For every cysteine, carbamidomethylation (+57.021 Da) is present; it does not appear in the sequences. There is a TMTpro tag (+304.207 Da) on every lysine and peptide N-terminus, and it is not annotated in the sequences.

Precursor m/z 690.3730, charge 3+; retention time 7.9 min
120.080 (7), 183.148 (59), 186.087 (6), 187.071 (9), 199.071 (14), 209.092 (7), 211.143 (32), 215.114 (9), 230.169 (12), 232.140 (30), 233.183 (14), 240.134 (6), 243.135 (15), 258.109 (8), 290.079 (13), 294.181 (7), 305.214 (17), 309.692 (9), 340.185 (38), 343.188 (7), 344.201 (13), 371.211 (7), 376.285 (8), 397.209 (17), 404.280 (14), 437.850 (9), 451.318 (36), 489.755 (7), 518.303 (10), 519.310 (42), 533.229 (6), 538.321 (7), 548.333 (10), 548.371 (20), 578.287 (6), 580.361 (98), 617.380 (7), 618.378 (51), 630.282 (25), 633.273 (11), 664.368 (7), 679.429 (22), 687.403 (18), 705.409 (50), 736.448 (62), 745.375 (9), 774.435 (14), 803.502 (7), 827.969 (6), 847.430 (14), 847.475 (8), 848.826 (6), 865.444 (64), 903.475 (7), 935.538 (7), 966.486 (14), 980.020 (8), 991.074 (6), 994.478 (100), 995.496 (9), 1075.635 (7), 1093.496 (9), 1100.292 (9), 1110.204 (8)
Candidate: VDVSCEPLEGVEK - very strong
Error: -1.7 ppm; From protein: TP53-binding protein 1 (TP53BP1, Q12888); Taxon: Homo sapiens; Neutral mass: 2068.097 Da
Peak annotations:
mz,ion
994.48,b6
580.36,y2
865.44,b5
736.45,y4
183.15,int PL-CO
618.38,b3
705.41,b4
519.31,b2
340.19,int EPL
451.32,y1
211.14,int PL
679.43,y3
687.40,b4-H2O
397.21,int PLEG
305.21,intact tag
243.14,int LE
966.49,a6
404.28,b1
847.43,b5-H2O
290.08,int CE
187.07,int EG
847.48,y5-H2O
376.29,a1
1075.64,y7
538.32,y7++

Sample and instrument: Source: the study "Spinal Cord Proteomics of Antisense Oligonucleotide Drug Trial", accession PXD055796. Species of origin: Homo sapiens. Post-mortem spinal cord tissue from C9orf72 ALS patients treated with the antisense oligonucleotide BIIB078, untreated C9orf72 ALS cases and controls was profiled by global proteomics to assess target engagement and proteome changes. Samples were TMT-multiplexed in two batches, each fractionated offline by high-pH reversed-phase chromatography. Recorded for this sample: run type: fraction series; material: spinal cord tissue; extract: high-pH reversed-phase peptide fraction; fraction: 55. Cleaved with trypsin. The spectra come from Orbitrap Astral, and fragmentation was by HCD.